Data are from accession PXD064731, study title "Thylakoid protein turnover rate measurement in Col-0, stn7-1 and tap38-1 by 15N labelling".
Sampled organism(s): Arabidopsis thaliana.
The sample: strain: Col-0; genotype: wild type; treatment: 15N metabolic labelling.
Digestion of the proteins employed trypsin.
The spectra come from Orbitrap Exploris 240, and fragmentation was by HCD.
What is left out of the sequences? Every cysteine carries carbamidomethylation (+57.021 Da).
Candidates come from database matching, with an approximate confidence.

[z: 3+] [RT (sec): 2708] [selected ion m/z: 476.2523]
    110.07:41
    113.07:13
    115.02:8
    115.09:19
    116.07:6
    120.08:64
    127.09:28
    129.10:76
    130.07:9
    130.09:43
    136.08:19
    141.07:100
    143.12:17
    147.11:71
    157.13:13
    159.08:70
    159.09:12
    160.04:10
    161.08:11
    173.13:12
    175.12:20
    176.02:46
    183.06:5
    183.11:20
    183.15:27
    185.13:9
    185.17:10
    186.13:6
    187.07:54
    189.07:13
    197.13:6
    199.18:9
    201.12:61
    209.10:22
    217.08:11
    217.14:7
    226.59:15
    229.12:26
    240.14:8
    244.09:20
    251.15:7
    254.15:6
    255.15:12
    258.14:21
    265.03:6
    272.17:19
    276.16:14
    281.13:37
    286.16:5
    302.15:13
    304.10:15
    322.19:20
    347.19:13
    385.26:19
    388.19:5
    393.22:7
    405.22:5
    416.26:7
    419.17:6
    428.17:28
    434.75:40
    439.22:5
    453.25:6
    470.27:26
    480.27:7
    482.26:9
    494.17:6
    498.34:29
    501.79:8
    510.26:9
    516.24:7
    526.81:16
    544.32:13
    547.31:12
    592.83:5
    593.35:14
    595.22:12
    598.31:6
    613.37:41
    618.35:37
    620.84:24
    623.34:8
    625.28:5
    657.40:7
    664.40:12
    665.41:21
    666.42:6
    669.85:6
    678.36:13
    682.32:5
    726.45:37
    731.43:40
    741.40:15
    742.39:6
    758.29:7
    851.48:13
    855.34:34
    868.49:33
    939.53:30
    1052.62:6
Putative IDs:
1) ADGMIAHLASLAEK - 0.99
PTMs: none; Monoisotopic mass: 1425.7286 Da; Share of listed intensity explained: 39%; Bond coverage: 12 of 13; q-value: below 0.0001; From protein: Magnesium protoporphyrin IX methyltransferase, chloroplastic (CHLM, Q9SW18); Species: Arabidopsis thaliana; Measured neutral mass: 1425.735 Da
Ion assignments: 110.07: imm. H | 129.10: y1-H2O | 130.07: y2-NH3++ | 130.09: y1-NH3 | 147.11: y1 | 159.08: a2 | 187.07: b2 | 244.09: b3 | 258.14: y2-H2O | 276.16: y2 | 302.15: int GMI | 304.10: int DGM | 322.19: int IAH | 347.19: y3 | 393.22: int AHLA | 434.75: y8++ | 470.27: y9++ | 526.81: y10++ | 547.31: y5 | 618.35: y6 | 620.84: y12++ | 678.36: y13++ | 731.43: y7 | 868.49: y8 | 939.53: y9 | 1052.62: y10